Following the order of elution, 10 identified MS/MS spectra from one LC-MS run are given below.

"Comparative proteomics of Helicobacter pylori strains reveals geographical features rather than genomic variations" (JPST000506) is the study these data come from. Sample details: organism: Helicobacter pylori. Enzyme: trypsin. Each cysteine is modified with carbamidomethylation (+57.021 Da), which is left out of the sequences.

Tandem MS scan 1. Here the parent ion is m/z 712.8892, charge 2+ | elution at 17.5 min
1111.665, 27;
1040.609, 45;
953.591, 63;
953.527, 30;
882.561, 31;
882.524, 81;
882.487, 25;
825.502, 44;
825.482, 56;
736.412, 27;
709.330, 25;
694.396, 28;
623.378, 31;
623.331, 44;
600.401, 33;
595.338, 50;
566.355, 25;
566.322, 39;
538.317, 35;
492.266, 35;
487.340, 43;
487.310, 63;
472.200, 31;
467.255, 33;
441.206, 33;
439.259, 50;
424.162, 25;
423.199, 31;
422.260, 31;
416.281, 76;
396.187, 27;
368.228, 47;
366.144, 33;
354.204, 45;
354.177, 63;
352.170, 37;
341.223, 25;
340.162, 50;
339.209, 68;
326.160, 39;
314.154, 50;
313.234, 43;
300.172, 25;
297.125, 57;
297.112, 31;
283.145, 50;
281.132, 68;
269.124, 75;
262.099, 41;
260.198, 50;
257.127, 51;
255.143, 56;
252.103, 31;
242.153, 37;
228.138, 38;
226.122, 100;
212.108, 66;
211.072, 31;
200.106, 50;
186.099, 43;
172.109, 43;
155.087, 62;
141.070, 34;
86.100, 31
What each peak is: y2 = 260.198, y4 = 416.281, y5 = 487.310, y6 = 600.401, y9 = 825.502, y10 = 882.524, y11 = 953.591, y12 = 1040.609, y13 = 1111.665, b3 = 200.106, b4 = 314.154, b6 = 472.200, b4-NH3 = 297.125, a3 = 172.109, int(GAI) = 242.153, int(AAN) = 257.127, int(PGAIAG) = 467.255
Likeliest peptide: GAANASAGPGAIAGVIK
ID confidence: 99%
Modifications: none; Backbone bonds with an ion: 10 of 16; Order taken from the database: G1-A3, P9-A11, G14-V15, I16-K17

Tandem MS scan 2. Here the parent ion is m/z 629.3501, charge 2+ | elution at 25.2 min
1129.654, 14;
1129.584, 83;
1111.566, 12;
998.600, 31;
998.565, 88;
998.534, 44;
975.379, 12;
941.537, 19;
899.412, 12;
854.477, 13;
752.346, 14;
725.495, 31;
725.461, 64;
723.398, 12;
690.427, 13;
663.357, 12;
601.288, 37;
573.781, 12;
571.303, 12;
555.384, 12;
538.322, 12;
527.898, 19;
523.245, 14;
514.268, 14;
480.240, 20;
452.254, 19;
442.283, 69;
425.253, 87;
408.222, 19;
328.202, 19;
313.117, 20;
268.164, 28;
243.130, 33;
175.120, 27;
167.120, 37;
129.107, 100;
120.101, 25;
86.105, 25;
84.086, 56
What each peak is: y1 = 175.120, y4 = 442.283, y7 = 725.461, y8 = 854.477, y9 = 941.537, y10 = 998.565, y11 = 1129.584, y3-NH3 = 328.202, y4-NH3 = 425.253, y5-NH3 = 538.322, y11-H2O = 1111.566, int(IPG) = 268.164
Likeliest peptide: KMGSEGLIPGLR
ID confidence: 99%
Modifications: none; Backbone bonds with an ion: 7 of 11; Organism: Helicobacter pylori; Order taken from the database: G6-I8, P9-L11

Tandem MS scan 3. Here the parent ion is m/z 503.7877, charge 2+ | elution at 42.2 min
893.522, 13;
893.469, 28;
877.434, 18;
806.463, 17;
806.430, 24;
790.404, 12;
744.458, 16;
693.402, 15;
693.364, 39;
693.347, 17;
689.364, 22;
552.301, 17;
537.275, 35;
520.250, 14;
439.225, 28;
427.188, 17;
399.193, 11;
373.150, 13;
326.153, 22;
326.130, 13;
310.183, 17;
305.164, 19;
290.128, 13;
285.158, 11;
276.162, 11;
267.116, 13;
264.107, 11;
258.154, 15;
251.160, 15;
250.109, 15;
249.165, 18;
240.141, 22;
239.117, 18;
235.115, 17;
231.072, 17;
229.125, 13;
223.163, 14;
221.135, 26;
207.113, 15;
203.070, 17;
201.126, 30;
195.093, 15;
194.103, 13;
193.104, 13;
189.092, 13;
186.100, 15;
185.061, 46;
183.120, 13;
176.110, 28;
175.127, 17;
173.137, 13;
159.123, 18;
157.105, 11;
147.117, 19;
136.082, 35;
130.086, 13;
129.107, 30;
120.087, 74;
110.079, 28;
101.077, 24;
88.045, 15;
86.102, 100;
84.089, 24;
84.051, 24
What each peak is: y4 = 537.275, y6 = 693.364, y7 = 806.463, y8 = 893.469, b2 = 201.126, y1-H2O = 157.105, y2-NH3 = 305.164, y4-NH3 = 520.250, b2-H2O = 183.120
Likeliest peptide: LSLGVQSFR
ID confidence: 90%
Modifications: none; Backbone bonds with an ion: 4 of 8; Order taken from the database: G4-V5, Q6-R9

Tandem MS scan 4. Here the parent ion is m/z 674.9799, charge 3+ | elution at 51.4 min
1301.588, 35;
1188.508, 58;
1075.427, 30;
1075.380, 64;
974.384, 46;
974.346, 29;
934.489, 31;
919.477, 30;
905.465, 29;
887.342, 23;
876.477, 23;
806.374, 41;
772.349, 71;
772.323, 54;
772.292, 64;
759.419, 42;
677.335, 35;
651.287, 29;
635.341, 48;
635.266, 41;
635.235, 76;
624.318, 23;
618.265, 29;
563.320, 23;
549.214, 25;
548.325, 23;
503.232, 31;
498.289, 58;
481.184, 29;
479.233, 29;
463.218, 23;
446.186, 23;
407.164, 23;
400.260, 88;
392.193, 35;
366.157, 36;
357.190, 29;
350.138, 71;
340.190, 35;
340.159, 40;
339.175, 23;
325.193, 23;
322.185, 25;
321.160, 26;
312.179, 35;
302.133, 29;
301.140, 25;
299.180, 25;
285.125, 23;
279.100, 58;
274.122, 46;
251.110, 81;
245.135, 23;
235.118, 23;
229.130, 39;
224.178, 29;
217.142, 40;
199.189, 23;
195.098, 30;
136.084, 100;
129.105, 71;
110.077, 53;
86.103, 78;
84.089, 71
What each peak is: y5 = 635.266, y6 = 772.323, y7 = 887.342, y8 = 974.384, y9 = 1075.427, y10 = 1188.508, y11 = 1301.588, y11++ = 651.287, y3-H2O = 446.186, b2-H2O = 224.178, b3-NH3 = 340.190, b4-NH3 = 503.232
Likeliest peptide: KLDYAMLLTSDHGNCER
ID confidence: 90%
Modifications: only the fixed ones; Backbone bonds with an ion: 7 of 16; Organism: Helicobacter pylori; Order taken from the database: K1-M6, G13-R17

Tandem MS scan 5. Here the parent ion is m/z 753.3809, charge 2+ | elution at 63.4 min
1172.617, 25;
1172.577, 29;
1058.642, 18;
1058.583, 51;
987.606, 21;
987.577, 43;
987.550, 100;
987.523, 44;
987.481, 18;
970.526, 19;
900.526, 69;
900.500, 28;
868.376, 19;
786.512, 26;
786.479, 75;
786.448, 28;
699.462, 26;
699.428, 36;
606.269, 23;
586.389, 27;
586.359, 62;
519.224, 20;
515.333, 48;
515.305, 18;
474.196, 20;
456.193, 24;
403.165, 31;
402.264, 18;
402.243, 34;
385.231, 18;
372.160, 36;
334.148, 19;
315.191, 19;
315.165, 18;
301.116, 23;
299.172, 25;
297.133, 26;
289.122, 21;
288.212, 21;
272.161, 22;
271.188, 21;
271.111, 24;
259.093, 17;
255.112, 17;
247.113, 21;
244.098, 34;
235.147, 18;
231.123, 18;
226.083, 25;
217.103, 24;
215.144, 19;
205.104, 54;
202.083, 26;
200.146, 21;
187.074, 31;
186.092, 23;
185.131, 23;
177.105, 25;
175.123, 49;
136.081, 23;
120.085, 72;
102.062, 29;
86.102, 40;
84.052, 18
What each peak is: y1 = 175.123, y2 = 288.212, y3 = 402.243, y4 = 515.333, y5 = 586.359, y6 = 699.462, y7 = 786.479, y8 = 900.526, y9 = 987.550, y10 = 1058.583, y11 = 1172.617, b2 = 205.104, b3 = 334.148, b5 = 519.224, b6 = 606.269, y3-NH3 = 385.231, y9-NH3 = 970.526, a1 = 120.085, a2 = 177.105, int(LA) = 185.131, int(NA) = 186.092, int(GE) = 187.074, int(SN) = 202.083, int(EN-H2O) = 226.083, int(EN) = 244.098, int(SLA) = 272.161, int(ALN) = 299.172, int(GEN) = 301.116, int(NSL) = 315.165
Likeliest peptide: FGENASNSLALNLR
ID confidence: 99%
Modifications: none; Backbone bonds with an ion: 12 of 13; Organism: Helicobacter pylori; Order taken from the database: F1-G2

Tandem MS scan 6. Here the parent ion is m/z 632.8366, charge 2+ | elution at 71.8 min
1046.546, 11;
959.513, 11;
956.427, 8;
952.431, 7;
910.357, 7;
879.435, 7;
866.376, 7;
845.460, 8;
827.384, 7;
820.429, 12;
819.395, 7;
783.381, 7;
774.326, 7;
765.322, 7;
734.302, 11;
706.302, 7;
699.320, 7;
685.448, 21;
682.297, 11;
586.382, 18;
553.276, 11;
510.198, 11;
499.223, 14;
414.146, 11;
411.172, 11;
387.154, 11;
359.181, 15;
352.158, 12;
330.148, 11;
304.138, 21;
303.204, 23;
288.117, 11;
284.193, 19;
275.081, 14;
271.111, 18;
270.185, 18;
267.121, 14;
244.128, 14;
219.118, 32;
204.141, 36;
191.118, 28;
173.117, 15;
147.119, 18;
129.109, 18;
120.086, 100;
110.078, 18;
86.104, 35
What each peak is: y2 = 204.141, y3 = 303.204, y6 = 586.382, y7 = 685.448, y8 = 845.460, y9 = 959.513, y10 = 1046.546, b2 = 219.118, a2 = 191.118, int(GLL) = 284.193
Likeliest peptide: AFSNCVGLLVGK
ID confidence: 99%
Modifications: only the fixed ones; Backbone bonds with an ion: 7 of 11; Order taken from the database: A1-F2, G7-L9, G11-K12

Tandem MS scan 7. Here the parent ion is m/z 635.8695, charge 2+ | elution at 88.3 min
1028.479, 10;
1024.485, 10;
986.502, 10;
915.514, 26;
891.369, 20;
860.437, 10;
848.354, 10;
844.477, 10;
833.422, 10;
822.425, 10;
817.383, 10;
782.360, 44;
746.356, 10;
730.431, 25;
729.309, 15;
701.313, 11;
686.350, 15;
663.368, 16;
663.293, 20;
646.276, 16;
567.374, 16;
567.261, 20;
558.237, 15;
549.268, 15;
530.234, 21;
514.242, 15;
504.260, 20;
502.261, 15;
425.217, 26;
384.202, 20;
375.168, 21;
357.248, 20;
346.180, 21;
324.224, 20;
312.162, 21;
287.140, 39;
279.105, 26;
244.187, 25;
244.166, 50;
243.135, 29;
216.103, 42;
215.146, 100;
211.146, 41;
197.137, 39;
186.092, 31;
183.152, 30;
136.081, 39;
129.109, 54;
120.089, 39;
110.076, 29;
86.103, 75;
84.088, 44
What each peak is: y2 = 244.166, y3 = 357.248, y5 = 567.374, y6 = 730.431, y7 = 844.477, y8 = 915.514, b2 = 243.135, b6-H2O = 686.350, a2 = 215.146, int(PIL) = 324.224
Likeliest peptide: ELIANYPILPK
ID confidence: 99%
Modifications: none; Backbone bonds with an ion: 7 of 10; Organism: Helicobacter pylori; Order taken from the database: E1-L2, P7-I8, P10-K11

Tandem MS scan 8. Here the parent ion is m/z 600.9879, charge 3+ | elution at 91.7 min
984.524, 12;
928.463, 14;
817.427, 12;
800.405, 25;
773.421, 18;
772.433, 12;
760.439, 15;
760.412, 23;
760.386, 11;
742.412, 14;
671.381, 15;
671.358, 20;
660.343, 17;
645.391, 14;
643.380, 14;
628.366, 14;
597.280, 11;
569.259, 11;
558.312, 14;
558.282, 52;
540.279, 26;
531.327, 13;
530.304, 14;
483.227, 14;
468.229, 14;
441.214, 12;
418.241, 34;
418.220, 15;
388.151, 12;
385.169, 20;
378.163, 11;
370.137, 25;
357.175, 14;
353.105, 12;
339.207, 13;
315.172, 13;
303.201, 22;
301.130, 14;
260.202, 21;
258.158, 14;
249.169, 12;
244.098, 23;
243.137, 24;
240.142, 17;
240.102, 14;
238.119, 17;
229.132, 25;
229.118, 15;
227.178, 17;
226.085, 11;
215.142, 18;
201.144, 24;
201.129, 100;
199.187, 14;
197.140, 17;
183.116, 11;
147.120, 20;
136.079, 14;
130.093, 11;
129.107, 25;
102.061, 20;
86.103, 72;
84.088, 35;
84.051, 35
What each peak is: y2 = 260.202, y6 = 645.391, y7 = 760.412, b3 = 315.172, b6 = 558.282, b7 = 671.381, b8 = 800.405, b9 = 928.463, b13++ = 671.358, y6-NH3 = 628.366, y7-H2O = 742.412, y9-NH3 = 984.524, b5-H2O = 441.214, b6-H2O = 540.279, a7 = 643.380, int(QID) = 357.175, int(DQGS) = 388.151
Likeliest peptide: KGEGSVLEQIDQGSILK
ID confidence: 99%
Modifications: none; Backbone bonds with an ion: 9 of 16; Organism: Helicobacter pylori; Order taken from the database: K1-E3, G4-V6, Q12-G13, S14-I15, L16-K17

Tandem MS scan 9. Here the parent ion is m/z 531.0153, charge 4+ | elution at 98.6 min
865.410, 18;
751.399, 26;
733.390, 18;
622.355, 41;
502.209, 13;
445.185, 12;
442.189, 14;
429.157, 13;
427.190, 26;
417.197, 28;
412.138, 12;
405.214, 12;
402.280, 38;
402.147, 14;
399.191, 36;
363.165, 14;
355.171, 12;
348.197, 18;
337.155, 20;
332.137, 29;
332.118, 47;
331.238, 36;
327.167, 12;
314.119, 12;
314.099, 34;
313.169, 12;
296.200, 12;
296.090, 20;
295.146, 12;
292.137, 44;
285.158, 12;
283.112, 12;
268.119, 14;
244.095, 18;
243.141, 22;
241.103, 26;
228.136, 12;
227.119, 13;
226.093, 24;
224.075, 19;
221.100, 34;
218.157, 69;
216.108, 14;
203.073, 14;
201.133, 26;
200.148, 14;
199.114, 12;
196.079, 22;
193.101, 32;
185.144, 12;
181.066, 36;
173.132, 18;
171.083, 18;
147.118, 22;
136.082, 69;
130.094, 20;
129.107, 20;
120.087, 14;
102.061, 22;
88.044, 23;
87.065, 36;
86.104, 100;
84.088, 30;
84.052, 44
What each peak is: y1 = 147.118, y2 = 218.157, y3 = 331.238, y4 = 402.280, y6 = 622.355, y7 = 751.399, y8 = 865.410, b3 = 332.118, b4 = 445.185, y1-H2O = 129.107, y2-NH3 = 201.133, y7-H2O = 733.390, b3-H2O = 314.099, b4-H2O = 427.190, a4 = 417.197, int(LNG) = 285.158, int(GYA) = 292.137, int(YAL) = 348.197, int(GYAL) = 405.214
Likeliest peptide: ESDLLNGSLEPTNEGYALAK
ID confidence: 90%
Modifications: none; Backbone bonds with an ion: 9 of 19; Order taken from the database: E1-D3, L5-T12, G15-Y16

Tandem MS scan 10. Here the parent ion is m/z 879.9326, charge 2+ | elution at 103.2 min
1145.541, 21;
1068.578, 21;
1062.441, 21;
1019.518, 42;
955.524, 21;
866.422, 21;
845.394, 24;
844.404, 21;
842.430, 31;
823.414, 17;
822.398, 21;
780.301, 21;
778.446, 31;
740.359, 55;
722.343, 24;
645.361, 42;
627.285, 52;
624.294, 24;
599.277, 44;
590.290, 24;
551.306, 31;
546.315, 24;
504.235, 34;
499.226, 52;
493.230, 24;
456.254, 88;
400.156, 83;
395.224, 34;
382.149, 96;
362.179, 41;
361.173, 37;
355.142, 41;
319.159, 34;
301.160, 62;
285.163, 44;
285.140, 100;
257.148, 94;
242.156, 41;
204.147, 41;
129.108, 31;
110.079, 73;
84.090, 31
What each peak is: y3 = 319.159, y6 = 645.361, y10 = 1019.518, b2 = 285.140, b3 = 400.156, b4 = 499.226, b5 = 627.285, b6 = 740.359, y3-H2O = 301.160, y9-CH4SO = 842.430, y10-CH4SO = 955.524, b3-H2O = 382.149, b6-H2O = 722.343, a2 = 257.148
Likeliest peptide: HFDVQLIGGM(ox)VLNDGK
ID confidence: 90%
Modifications: oxidation on M10; Backbone bonds with an ion: 7 of 15; Organism: Helicobacter pylori; Order taken from the database: H1-F2, I7-M10, V11-N13, D14-K16